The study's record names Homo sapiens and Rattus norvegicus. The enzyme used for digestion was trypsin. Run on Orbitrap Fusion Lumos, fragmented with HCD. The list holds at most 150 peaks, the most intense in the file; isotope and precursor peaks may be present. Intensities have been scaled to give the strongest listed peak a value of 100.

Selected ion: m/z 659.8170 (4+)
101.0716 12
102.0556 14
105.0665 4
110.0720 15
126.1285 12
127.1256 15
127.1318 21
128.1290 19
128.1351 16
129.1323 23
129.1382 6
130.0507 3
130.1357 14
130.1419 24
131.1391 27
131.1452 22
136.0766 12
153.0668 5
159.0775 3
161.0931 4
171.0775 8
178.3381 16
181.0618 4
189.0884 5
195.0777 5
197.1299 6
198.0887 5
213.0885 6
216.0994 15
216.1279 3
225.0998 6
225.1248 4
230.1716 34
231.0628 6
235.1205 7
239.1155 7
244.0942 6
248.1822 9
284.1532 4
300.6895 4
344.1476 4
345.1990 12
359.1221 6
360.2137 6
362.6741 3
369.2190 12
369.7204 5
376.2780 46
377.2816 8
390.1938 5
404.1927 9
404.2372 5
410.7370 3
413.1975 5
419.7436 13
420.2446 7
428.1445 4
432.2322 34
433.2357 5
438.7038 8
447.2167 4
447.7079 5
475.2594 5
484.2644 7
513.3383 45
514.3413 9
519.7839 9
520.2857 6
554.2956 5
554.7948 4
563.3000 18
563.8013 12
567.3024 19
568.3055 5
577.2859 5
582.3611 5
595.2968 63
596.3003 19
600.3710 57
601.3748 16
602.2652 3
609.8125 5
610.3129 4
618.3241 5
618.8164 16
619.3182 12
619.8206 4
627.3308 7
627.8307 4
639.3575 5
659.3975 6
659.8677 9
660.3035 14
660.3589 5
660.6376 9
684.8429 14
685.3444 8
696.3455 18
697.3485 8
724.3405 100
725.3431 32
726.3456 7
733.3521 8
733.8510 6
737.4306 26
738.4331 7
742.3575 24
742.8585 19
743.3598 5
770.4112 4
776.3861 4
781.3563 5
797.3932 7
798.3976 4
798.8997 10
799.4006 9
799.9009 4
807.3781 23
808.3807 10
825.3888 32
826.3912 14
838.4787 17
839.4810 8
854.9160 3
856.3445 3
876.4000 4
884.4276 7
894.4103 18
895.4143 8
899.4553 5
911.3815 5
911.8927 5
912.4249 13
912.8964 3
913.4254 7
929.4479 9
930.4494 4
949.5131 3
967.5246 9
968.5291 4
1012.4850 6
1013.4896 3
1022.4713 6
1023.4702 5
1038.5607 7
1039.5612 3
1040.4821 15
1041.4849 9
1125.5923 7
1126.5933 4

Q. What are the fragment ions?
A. 376.2780 (y1+ +K[TMT6plex]) | 513.3383 (y2+ +H) | 600.3710 (y3+ +S) | 300.6895 (y3++) | 737.4306 (y4+ +H) | 369.2190 (y4++) | 838.4787 (y5+ +T) | 419.7436 (y5++) | 967.5246 (y6+ +E) | 484.2644 (y6++) | 1038.5607 (y7+ +A) | 519.7839 (y7++) | 1125.5923 (y8+ +S) | 563.3000 (y8++) | 627.3308 (y9++ +Q) | 684.8429 (y10++ +D) | 742.3575 (y11++ +D) | 798.8997 (y12++ +L) | 345.1990 (b1+ +[TMT6plex]-D) | 432.2322 (b2+ +S) | 595.2968 (b3+ +Y) | 724.3405 (b4+ +E) | 825.3888 (b5+ +T) | 912.4249 (b6+ +S) | 1040.4821 (b7+ +Q) | 582.3611 (y3-H2O+) | 360.2137 (y4-H2O++) | 410.7370 (y5-H2O++) | 949.5131 (y6-H2O+) | 475.2594 (y6-H2O++) | 554.2956 (y8-H2O++) | 618.3241 (y9-H2O++) | 618.8164 (y9-NH3++) | 733.3521 (y11-H2O++) | 1012.4850 (y16-H2O++) | 577.2859 (b3-H2O+) | 807.3781 (b5-H2O+) | 894.4103 (b6-H2O+) | 1022.4713 (b7-H2O+) | 404.2372 (a2+) | 567.3024 (a3+) | 696.3455 (a4+) | 797.3932 (a5+) | 884.4276 (a6+) | 159.0775 (int SA) | 161.0931 (int TS-CO) | 171.0775 (int TS-H2O) | 189.0884 (int TS) | 198.0887 (int SQ-H2O) | 216.0994 (int SQ) | 225.0998 (int HS) | 231.0628 (int DD) | 239.1155 (int TH) | 244.0942 (int DQ) | 344.1476 (int LDD) | 359.1221 (int DDQ) | 101.0716 (Q immonium) | 102.0556 (E immonium) | 110.0720 (H immonium) | 136.0766 (Y immonium) | 230.1716 (tag ion) | 126.1285 (reporter) | 127.1256 (reporter) | 127.1318 (reporter) | 128.1290 (reporter) | 128.1351 (reporter) | 129.1323 (reporter) | 129.1382 (reporter) | 130.1357 (reporter) | 130.1419 (reporter) | 131.1391 (reporter) | 131.1452 (reporter) | 369.7204 (y4++ M+1) | 377.2816 (y1+ M+1) | 420.2446 (y5++ M+1) | 433.2357 (b2+ M+1) | 514.3413 (y2+ M+1) | 520.2857 (y7++ M+1) | 554.7948 (y8-H2O++ M+1) | 563.8013 (y8++ M+1) | 568.3055 (a3+ M+1) | 596.3003 (b3+ M+1) | 601.3748 (y3+ M+1) | 619.3182 (y9-NH3++ M+1) | 619.8206 (y9-NH3++ M+2) | 627.8307 (y9++ M+1) | 685.3444 (y10++ M+1) | 697.3485 (a4+ M+1) | 725.3431 (b4+ M+1) | 726.3456 (b4+ M+2) | 733.8510 (y11-H2O++ M+1) | 738.4331 (y4+ M+1) | 742.8585 (y11++ M+1) | 743.3598 (y11++ M+2) | 798.3976 (a5+ M+1) | 799.4006 (y12++ M+1) | 799.9009 (y12++ M+2) | 808.3807 (b5-H2O+ M+1) | 826.3912 (b5+ M+1) | 839.4810 (y5+ M+1) | 895.4143 (b6-H2O+ M+1) | 913.4254 (b6+ M+1) | 968.5291 (y6+ M+1) | 1023.4702 (b7-H2O+ M+1) | 1039.5612 (y7+ M+1) | 1041.4849 (b7+ M+1) | 1126.5933 (y8+ M+1)

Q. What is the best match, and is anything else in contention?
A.
1. [TMT6plex]-DSYETSQLDDQSAETHSHK[TMT6plex] (99%)

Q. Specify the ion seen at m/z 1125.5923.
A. m/z 1125.5923 corresponds to y8+, i.e. the last 8 residues (SAETHSHK), charge 1+.

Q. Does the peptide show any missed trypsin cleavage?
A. No site was missed.

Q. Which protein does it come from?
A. Osteopontin (SPP1, P10451, Homo sapiens), residues 223 to 241.

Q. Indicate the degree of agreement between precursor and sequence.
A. By calculation the m/z is 659.8174, which means an error of -0.6 ppm.